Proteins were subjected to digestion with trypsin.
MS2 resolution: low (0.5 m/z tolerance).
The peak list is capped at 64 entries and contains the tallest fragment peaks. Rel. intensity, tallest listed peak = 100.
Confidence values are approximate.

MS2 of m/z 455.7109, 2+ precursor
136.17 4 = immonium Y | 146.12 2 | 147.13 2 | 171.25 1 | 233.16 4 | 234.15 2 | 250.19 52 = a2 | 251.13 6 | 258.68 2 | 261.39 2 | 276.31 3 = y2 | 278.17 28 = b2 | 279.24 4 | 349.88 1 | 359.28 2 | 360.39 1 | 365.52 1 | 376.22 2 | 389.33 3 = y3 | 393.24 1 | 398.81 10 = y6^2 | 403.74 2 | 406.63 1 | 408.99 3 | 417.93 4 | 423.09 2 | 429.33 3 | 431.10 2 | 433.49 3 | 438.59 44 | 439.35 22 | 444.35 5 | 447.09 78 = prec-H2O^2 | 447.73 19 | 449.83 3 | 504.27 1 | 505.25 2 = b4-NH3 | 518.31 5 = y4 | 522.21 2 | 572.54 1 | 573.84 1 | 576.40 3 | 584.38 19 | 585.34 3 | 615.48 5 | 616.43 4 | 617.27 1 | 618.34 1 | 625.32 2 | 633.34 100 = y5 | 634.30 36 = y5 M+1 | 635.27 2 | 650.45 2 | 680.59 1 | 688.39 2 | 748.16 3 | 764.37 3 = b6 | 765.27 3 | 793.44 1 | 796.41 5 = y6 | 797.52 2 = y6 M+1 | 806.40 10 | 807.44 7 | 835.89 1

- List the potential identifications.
  NYDELEK
How sure: 99%

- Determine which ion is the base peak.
  You are looking at y5 at m/z 633.34, which corresponds to the last 5 residues (DELEK), charge 1+.

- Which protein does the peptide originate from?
  Saccharopine dehydrogenase (NAD(+), L-glutamate-forming) (A0A8W8LL21), residues 584 to 590; number of other genes with the same peptide: 1.

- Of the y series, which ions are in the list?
  y2, y3, y4, y5 and y6.